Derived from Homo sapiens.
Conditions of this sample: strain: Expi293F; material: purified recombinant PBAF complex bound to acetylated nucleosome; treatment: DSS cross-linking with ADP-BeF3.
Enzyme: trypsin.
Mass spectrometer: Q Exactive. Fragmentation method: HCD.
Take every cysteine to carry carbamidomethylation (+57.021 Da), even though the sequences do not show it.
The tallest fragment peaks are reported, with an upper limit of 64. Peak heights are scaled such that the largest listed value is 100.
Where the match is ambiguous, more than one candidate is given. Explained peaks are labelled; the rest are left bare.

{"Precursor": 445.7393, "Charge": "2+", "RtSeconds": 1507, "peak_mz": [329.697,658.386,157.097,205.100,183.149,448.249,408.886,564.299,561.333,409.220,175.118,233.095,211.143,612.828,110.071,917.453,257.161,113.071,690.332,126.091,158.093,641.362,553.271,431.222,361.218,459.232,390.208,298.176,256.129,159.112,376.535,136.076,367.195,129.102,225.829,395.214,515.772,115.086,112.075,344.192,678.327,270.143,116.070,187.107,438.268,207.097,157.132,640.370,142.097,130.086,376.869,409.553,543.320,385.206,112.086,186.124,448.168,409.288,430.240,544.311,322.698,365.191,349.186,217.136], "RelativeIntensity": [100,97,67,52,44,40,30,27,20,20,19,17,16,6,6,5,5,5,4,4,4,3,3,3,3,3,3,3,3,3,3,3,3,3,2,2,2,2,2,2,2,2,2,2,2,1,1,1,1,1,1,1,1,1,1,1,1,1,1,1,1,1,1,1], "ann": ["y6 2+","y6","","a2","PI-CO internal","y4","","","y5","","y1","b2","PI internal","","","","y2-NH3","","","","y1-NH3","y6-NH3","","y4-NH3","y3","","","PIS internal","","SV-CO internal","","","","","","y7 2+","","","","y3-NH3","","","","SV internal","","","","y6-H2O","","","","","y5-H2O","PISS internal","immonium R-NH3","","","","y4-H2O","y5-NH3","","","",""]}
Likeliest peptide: TMPISSVR
Posterior probability: 99%
PTMs: none; Elemental formula: C37H67N11O12S; Monoisotopic mass: 889.4691 Da; Cleavages seen: 6 of 7; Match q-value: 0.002; Peptide ends: one end was not made by the enzyme